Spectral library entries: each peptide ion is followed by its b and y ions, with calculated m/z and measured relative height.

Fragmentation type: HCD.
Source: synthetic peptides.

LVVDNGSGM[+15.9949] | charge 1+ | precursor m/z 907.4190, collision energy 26
#1 Mz 166.053 Int 219 "y1"
#2 Mz 213.160 Int 219 "b2"
#3 Mz 223.075 Int 312 "y2"
#4 Mz 310.107 Int 156 "y3"
#5 Mz 367.128 Int 312 "y4"
#6 Mz 427.255 Int 94 "b4"
#7 Mz 481.171 Int 562 "y5"
#8 Mz 541.298 Int 281 "b5"
#9 Mz 596.198 Int 905 "y6"
#10 Mz 598.320 Int 281 "b6"
#11 Mz 695.266 Int 999 "y7"

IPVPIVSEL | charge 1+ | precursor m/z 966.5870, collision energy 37
#1 Mz 211.144 Int 999 "b2"
#2 Mz 261.145 Int 20 "y2"
#3 Mz 310.213 Int 410 "b3"
#4 Mz 348.177 Int 30 "y3"
#5 Mz 407.265 Int 160 "b4"
#6 Mz 447.245 Int 20 "y4"
#7 Mz 520.349 Int 40 "b5"
#8 Mz 657.382 Int 40 "y6"

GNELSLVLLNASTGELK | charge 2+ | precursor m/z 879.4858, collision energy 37
#1 Mz 147.113 Int 170 "y1"
#2 Mz 172.072 Int 859 "b2"
#3 Mz 260.197 Int 390 "y2"
#4 Mz 301.114 Int 999 "b3"
#5 Mz 389.239 Int 90 "y3"
#6 Mz 414.198 Int 200 "b4"
#7 Mz 446.261 Int 500 "y4"
#8 Mz 501.230 Int 150 "b5"
#9 Mz 547.309 Int 509 "y5"
#10 Mz 614.314 Int 80 "b6"
#11 Mz 634.341 Int 689 "y6"
#12 Mz 705.378 Int 500 "y7"
#13 Mz 713.383 Int 60 "b7"
#14 Mz 819.421 Int 749 "y8"
#15 Mz 826.467 Int 20 "b8"
#16 Mz 932.505 Int 759 "y9"
#17 Mz 1045.589 Int 929 "y10"
#18 Mz 1144.657 Int 539 "y11"
#19 Mz 1257.741 Int 170 "y12"
#20 Mz 1344.773 Int 320 "y13"
#21 Mz 1457.857 Int 40 "y14"

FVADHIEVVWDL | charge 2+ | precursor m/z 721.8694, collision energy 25
#1 Mz 132.102 Int 90 "y1"
#2 Mz 247.129 Int 480 "y2"
#3 Mz 433.208 Int 330 "y3"
#4 Mz 456.235 Int 60 "b8++"
#5 Mz 505.769 Int 40 "y8++"
#6 Mz 532.277 Int 100 "y4"
#7 Mz 570.267 Int 40 "b5"
#8 Mz 598.809 Int 80 "b10++"
#9 Mz 656.322 Int 70 "b11++"
#10 Mz 683.351 Int 90 "b6"
#11 Mz 812.394 Int 160 "b7"
#12 Mz 911.462 Int 500 "b8"
#13 Mz 1010.531 Int 999 "y8"
#14 Mz 1196.595 Int 210 "y10"
#15 Mz 1311.637 Int 100 "b11"

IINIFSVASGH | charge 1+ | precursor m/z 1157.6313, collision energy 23
#1 Mz 300.130 Int 280 "y3"
#2 Mz 371.167 Int 859 "y4"
#3 Mz 454.302 Int 330 "b4"
#4 Mz 470.236 Int 370 "y5"
#5 Mz 557.268 Int 709 "y6"
#6 Mz 601.371 Int 290 "b5"
#7 Mz 704.336 Int 410 "y7"
#8 Mz 787.471 Int 330 "b7"
#9 Mz 858.508 Int 999 "b8"
#10 Mz 945.540 Int 549 "b9"
#11 Mz 1002.562 Int 340 "b10"

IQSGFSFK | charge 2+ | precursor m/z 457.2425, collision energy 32
#1 Mz 147.113 Int 170 "y1"
#2 Mz 242.150 Int 190 "b2"
#3 Mz 294.181 Int 270 "y2"
#4 Mz 329.182 Int 20 "b3"
#5 Mz 381.213 Int 330 "y3"
#6 Mz 528.282 Int 80 "y4"
#7 Mz 585.303 Int 170 "y5"
#8 Mz 672.335 Int 999 "y6"
#9 Mz 800.394 Int 260 "y7"

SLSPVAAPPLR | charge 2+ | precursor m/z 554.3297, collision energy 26
#1 Mz 175.119 Int 20 "y1"
#2 Mz 201.123 Int 170 "b2"
#3 Mz 288.155 Int 120 "b3"
#4 Mz 362.229 Int 20 "y7++"
#5 Mz 385.208 Int 10 "b4"
#6 Mz 385.256 Int 10 "y3"
#7 Mz 410.756 Int 999 "y8++"
#8 Mz 454.272 Int 360 "y9++"
#9 Mz 482.309 Int 559 "y4"
#10 Mz 484.277 Int 20 "b5"
#11 Mz 553.346 Int 320 "y5"
#12 Mz 555.314 Int 50 "b6"
#13 Mz 624.383 Int 589 "y6"
#14 Mz 626.351 Int 40 "b7"
#15 Mz 723.451 Int 120 "y7"
#16 Mz 820.504 Int 320 "y8"
#17 Mz 907.536 Int 120 "y9"

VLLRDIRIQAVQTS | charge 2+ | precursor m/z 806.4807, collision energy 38
#1 Mz 106.050 Int 182 "y1"
#2 Mz 207.098 Int 227 "y2"
#3 Mz 213.160 Int 500 "b2"
#4 Mz 335.156 Int 136 "y3"
#5 Mz 433.782 Int 227 "b7++"
#6 Mz 490.324 Int 136 "b8++"
#7 Mz 554.353 Int 272 "b9++"
#8 Mz 589.872 Int 272 "b10++"
#9 Mz 597.372 Int 999 "b5"
#10 Mz 639.406 Int 136 "b11++"
#11 Mz 700.404 Int 136 "y12++"
#12 Mz 703.436 Int 227 "b12++"
#13 Mz 710.456 Int 91 "b6"
#14 Mz 753.959 Int 91 "b13++"
#15 Mz 1015.589 Int 818 "y9"
#16 Mz 1130.616 Int 182 "y10"

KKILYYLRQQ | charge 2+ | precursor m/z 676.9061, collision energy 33
#1 Mz 147.076 Int 329 "y1"
#2 Mz 257.197 Int 560 "b2"
#3 Mz 275.135 Int 110 "y2"
#4 Mz 370.281 Int 548 "b3"
#5 Mz 431.236 Int 183 "y3"
#6 Mz 483.365 Int 219 "b4"
#7 Mz 539.842 Int 24 "b8++"
#8 Mz 544.320 Int 219 "y4"
#9 Mz 603.872 Int 49 "b9++"
#10 Mz 612.859 Int 244 "y9++"
#11 Mz 646.429 Int 110 "b5"
#12 Mz 707.383 Int 524 "y5"
#13 Mz 809.492 Int 37 "b6"
#14 Mz 870.447 Int 878 "y6"
#15 Mz 922.576 Int 37 "b7"
#16 Mz 983.531 Int 999 "y7"
#17 Mz 1096.615 Int 987 "y8"
#18 Mz 1224.710 Int 158 "y9"

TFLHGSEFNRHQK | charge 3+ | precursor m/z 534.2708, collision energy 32
#1 Mz 147.113 Int 80 "y1"
#2 Mz 249.123 Int 430 "b2"
#3 Mz 275.171 Int 30 "y2"
#4 Mz 362.207 Int 40 "b3"
#5 Mz 412.230 Int 20 "y3"
#6 Mz 415.225 Int 50 "y6++"
#7 Mz 499.266 Int 40 "b4"
#8 Mz 517.241 Int 10 "b9++"
#9 Mz 523.262 Int 50 "y8++"
#10 Mz 551.773 Int 549 "y9++"
#11 Mz 568.331 Int 20 "y4"
#12 Mz 595.291 Int 60 "b10++"
#13 Mz 620.302 Int 999 "y10++"
#14 Mz 663.821 Int 80 "b11++"
#15 Mz 676.845 Int 549 "y11++"
#16 Mz 682.374 Int 30 "y5"
#17 Mz 727.850 Int 20 "b12++"
#18 Mz 750.379 Int 70 "y12++"
#19 Mz 772.362 Int 20 "b7"
#20 Mz 829.443 Int 30 "y6"
#21 Mz 919.431 Int 20 "b8"
#22 Mz 958.485 Int 20 "y7"
#23 Mz 1045.517 Int 50 "y8"
#24 Mz 1102.539 Int 130 "y9"

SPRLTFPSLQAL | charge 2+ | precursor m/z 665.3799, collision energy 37
#1 Mz 132.102 Int 330 "y1"
#2 Mz 185.092 Int 150 "b2"
#3 Mz 203.139 Int 220 "y2"
#4 Mz 331.198 Int 60 "y3"
#5 Mz 341.193 Int 80 "b3"
#6 Mz 351.700 Int 20 "b6++"
#7 Mz 400.227 Int 100 "b7++"
#8 Mz 443.743 Int 70 "b8++"
#9 Mz 454.277 Int 40 "b4"
#10 Mz 500.285 Int 40 "b9++"
#11 Mz 555.325 Int 230 "b5"
#12 Mz 564.314 Int 10 "b10++"
#13 Mz 599.833 Int 40 "b11++"
#14 Mz 628.366 Int 50 "y6"
#15 Mz 702.393 Int 999 "b6"
#16 Mz 799.446 Int 60 "b7"
#17 Mz 886.478 Int 889 "b8"
#18 Mz 999.562 Int 609 "b9"
#19 Mz 1127.621 Int 210 "b10"
#20 Mz 1198.658 Int 20 "b11"

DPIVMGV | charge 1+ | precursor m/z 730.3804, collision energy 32
#1 Mz 175.108 Int 30 "y2"
#2 Mz 213.087 Int 180 "b2"
#3 Mz 306.148 Int 70 "y3"
#4 Mz 326.171 Int 999 "b3"
#5 Mz 405.217 Int 30 "y4"
#6 Mz 425.239 Int 470 "b4"
#7 Mz 556.280 Int 70 "b5"
#8 Mz 613.301 Int 40 "b6"